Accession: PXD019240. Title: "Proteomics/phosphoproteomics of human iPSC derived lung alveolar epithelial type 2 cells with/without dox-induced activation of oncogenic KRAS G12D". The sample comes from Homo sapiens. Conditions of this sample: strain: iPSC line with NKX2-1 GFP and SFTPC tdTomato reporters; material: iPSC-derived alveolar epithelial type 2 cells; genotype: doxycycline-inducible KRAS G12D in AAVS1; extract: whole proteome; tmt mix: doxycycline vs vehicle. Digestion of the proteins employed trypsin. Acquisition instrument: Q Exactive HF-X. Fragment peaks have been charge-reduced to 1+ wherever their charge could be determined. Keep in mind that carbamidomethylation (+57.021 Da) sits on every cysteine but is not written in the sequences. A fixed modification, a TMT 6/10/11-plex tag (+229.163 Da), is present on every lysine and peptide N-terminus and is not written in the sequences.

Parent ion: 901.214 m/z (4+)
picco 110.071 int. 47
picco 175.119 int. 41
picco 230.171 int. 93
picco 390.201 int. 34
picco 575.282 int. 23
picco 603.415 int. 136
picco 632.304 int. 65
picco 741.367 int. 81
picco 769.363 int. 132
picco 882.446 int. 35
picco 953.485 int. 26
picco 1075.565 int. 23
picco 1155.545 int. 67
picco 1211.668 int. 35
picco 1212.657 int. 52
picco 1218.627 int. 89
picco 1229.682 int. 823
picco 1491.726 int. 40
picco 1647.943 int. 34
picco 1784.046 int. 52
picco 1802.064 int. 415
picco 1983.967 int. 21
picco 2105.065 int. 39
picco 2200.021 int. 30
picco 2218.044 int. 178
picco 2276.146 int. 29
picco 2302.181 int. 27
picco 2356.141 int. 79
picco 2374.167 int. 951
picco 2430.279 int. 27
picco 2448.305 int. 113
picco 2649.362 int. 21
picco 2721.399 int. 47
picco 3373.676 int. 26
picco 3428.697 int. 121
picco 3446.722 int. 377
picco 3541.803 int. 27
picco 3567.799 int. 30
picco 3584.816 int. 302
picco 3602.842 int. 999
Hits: {"CGGAGHIASDCKFQRPGDPQSAQDKAR": "90%"}
Bonds covered: 10 of 26
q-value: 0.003
Taxon: Homo sapiens
Residues whose order the peaks leave open: G2-A4, S9-D10, C11-D18, P19-D24, K25-A26
Peak annotations:
  1229.682 y9
  603.415 y3
  769.363 b6
  230.171 intact tag
  741.367 a6
  2356.141 b18-NH3
  1155.545 b10
  632.304 b5
  1212.657 y9-NH3
  110.071 imm(H)
  175.119 y1
  882.446 b7
  1211.668 y9-H2O
  390.201 b1
  2430.279 y17-NH3
  953.485 b8
  575.282 b4
  2649.362 y19